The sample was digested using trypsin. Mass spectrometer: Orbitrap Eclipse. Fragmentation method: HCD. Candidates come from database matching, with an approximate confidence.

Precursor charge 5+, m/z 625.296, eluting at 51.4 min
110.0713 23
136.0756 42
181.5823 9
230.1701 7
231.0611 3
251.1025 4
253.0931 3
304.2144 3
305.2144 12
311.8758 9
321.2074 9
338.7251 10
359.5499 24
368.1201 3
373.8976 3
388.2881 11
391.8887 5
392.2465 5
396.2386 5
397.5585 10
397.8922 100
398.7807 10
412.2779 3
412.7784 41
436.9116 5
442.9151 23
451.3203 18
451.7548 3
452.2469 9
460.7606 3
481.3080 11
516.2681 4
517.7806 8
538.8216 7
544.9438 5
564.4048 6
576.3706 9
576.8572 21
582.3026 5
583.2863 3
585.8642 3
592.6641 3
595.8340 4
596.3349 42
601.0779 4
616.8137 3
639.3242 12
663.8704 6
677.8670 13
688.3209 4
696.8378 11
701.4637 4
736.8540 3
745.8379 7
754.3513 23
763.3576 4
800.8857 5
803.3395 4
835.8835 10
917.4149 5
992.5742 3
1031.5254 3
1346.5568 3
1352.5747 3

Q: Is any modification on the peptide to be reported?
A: Yes; a TMTpro tag on the N-terminus, a TMTpro tag on K2, phosphorylation on S15 and a TMTpro tag on K17.

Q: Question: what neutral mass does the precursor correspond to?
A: The m/z less the proton mass (1.00728), all multiplied by 5, is 3121.444 Da.

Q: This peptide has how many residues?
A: It has 17 residues.

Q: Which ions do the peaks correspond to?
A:
  451.3203 y1 +K(tmtpro)
  304.2144 y2²⁺ +R
  803.3395 y10²⁺
  392.2465 b1 +(tmtpro)-S
  412.7784 b2²⁺ +K(tmtpro)
  481.3080 b3²⁺ +H
  321.2074 b3³⁺
  538.8216 b4²⁺ +D
  359.5499 b4³⁺
  596.3349 b5²⁺ +D
  397.8922 b5³⁺
  677.8670 b6²⁺ +Y
  452.2469 b6³⁺
  544.9438 b8³⁺ +YD
  583.2863 b9³⁺ +D
  338.7251 y3-H3PO4²⁺
  396.2386 y4-H3PO4²⁺
  460.7606 y5-H3PO4²⁺
  517.7806 y6-H3PO4²⁺
  582.3026 y7-H3PO4²⁺
  639.3242 y8-H3PO4²⁺
  696.8378 y9-H3PO4²⁺
  754.3513 y10-H3PO4²⁺
  835.8835 y11-H3PO4²⁺
  917.4149 y12-H3PO4²⁺
  231.0611 internal DD
  253.0931 internal HD
  368.1201 internal HDD
  110.0713 Imm-H
  136.0756 Imm-Y
  305.2144 whole tag

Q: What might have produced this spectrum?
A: (tmtpro)-SK(tmtpro)HDDYYDDNENEDS(ph)RK(tmtpro)
P(correct): 0.99

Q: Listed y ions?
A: y1, y2 and y10.

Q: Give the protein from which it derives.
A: SPRY domain-containing protein, putative (PF3D7_1014300, Q8IJQ2), residues 1110 to 1126.